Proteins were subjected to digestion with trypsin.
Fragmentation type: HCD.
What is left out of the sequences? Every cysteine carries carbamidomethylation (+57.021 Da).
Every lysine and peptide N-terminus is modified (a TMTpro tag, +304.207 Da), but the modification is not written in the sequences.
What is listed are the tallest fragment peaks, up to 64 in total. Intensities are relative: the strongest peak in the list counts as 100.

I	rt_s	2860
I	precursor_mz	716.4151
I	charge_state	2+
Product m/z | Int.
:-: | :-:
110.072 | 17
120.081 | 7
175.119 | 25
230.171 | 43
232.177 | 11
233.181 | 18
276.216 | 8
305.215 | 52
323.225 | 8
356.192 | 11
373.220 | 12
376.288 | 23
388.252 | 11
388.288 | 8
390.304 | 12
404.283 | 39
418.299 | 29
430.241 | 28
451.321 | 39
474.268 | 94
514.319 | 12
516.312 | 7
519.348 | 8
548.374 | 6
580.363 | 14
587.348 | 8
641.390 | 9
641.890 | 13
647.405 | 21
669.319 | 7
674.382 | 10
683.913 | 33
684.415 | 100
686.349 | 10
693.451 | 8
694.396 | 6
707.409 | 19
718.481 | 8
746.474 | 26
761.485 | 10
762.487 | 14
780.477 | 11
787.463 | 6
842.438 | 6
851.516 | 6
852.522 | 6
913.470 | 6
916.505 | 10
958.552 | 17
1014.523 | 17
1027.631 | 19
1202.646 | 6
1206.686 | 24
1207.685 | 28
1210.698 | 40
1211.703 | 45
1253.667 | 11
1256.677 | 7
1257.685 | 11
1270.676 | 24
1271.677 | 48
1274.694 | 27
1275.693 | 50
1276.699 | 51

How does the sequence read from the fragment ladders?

The precursor's neutral mass is 1430.816 Da, given m/z 716.4151 and charge 2+.

y ions, from the C-terminus, starting at water plus a proton (19.018):
y1 175.119: +156.101 = R
y3 373.220: +198.101 = possibly P + T
y4 474.268: +101.048 = T
y6 686.349: +212.081 = possibly D + P
y? 842.438: +156.089 = possibly R, or G + V
y? 913.470: +71.032 = A
y? 1014.523: +101.053 = T
Gap between the last y ion and the whole peptide (MH+): 417.30 = L/I with the terminal +304.21

Starting from a proton (1.007), the b series reads from the N-terminus:
b1 418.299: +417.292 = L/I with the terminal +304.21
b2 519.348: +101.049 = T
b? 647.405: +128.057 = possibly Q, or A + G
b? 746.474: +99.069 = V
b? 958.552: +212.078 = possibly D + P

Across the two ladders, b 647.405 to the complement of y 842.438: 57.01 = G

Partial sequence: LTAGV[212.078 Da]T[198.101 Da]R. Mass does not tell L from I, so L stands for either.

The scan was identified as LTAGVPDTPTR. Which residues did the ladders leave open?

- PD: calculated 212.080, observed 212.078
- PT: calculated 198.100, observed 198.101
Total: 1430.805 Da calculated, 1430.816 Da from the precursor.

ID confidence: 90%
Matched peaks:
y1 175.12
tag ion 305.22
y3-17 356.19
y3 373.22
a1 390.30
b1 418.30
y4 474.27
b2 519.35
b4 647.41
y6-17 669.32
y6 686.35
parent-18^2 707.41
a5 718.48
b5 746.47
y8 842.44
y9 913.47
b7 958.55
y10 1014.52